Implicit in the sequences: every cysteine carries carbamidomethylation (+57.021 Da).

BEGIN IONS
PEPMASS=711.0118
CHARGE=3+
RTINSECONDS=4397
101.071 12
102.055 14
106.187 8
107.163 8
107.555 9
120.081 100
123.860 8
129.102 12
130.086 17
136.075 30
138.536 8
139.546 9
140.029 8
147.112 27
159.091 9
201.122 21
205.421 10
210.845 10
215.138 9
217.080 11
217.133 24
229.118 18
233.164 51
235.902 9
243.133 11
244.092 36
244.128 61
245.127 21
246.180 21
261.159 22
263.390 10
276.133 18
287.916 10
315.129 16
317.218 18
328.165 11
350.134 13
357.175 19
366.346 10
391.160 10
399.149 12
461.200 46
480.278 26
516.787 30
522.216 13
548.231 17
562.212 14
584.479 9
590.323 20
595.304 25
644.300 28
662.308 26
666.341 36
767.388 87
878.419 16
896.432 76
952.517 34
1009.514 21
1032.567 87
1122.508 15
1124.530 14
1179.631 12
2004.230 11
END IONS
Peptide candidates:
#1 IFQDASPFTDLETADYAVK (prob. 99%)
Chemical formula: C97H143N21O33
Monoisotopic mass: 2130.0157 Da
Precursor error: -1.0 ppm
Matched intensity: 67%
From protein: Dolichyl-diphosphooligosaccharide--protein glycosyltransferase subunit 2 (LOC116290094, A0A6P8HJS3)
Location: 38-56
Fragment ions: 147.112 y1, 246.180 y2, 317.218 y3, 480.278 y4, 595.304 y5, 666.341 y6, 767.388 y7, 896.432 y8, 1009.514 y9, 1124.530 y10, 261.159 b2, 662.308 b6, 1122.508 b10, 129.102 y1-H2O, 130.086 y1-NH3, 878.419 y8-H2O, 644.300 b6-H2O, 233.164 a2, 201.122 internal DL-CO, 215.138 internal LE-CO, 217.080 internal TD, 217.133 internal PF-CO, 229.118 internal DL, 243.133 internal LE, 244.092 internal QD, 245.127 internal PF, 276.133 internal FQ, 315.129 internal QDA, 350.134 internal ADY, 391.160 internal FQD, 461.200 internal PFTD, 101.071 imm Q, 102.055 imm E, 120.081 imm F, 136.075 imm Y

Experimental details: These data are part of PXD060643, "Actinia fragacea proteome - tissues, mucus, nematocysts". The sample derives from Actinia fragacea. Peptides were produced with trypsin as the protease. Instrument of acquisition: Q Exactive HF.